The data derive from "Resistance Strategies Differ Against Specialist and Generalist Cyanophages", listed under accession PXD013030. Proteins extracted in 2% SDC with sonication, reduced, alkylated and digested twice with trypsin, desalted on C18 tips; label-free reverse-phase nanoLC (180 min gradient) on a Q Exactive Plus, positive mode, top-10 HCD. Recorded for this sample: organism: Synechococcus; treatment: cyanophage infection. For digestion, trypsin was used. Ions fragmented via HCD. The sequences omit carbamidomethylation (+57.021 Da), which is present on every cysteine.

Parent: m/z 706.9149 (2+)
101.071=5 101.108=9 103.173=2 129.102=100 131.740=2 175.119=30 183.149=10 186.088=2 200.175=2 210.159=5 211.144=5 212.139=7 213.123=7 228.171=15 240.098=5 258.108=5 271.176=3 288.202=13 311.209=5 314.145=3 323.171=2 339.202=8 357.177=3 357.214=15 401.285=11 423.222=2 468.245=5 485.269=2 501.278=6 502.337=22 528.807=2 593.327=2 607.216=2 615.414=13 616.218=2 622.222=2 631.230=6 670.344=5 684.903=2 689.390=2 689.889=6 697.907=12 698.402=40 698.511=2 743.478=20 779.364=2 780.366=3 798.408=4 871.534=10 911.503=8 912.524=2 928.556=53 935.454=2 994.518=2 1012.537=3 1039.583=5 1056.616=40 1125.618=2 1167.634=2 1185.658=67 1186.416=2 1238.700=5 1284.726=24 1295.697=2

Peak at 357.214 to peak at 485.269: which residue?
For a gap of 128.055, the match is glutamine (Q), with residue mass 128.059.

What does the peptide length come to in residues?
A total of 12 residues.

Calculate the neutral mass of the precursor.
The m/z less the proton mass (1.00728), all multiplied by 2, is 1411.815 Da.

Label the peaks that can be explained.
1185.658 y10
928.556 y8
1056.616 y9
698.402 prec-NH3++
175.119 y1
1284.726 y11
502.337 y4
743.478 y6
228.171 b2
357.214 b3
615.414 y5
288.202 y2
697.907 prec-H2O++
401.285 y3
871.534 y7
101.108 a1
911.503 b8
339.202 b3-H2O
1039.583 y9-NH3
240.098 int EQ-H2O
210.159 b2-H2O
101.071 imm. Q
1238.700 b11
211.144 b2-NH3
670.344 b6
468.245 b4-NH3
258.108 int EQ
798.408 b7
357.177 int VEQ
271.176 y2-NH3
1012.537 b9
314.145 int QGQ
1167.634 y10-H2O
593.327 y10++
200.175 a2
485.269 b4
994.518 b9-H2O
1125.618 b10
528.807 y9++
186.088 int QG

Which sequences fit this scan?
* KVEQGQQITLLR (firm)

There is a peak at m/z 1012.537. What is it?
At m/z 1012.537: b9, corresponding to the first 9 residues (KVEQGQQIT), charge 1+.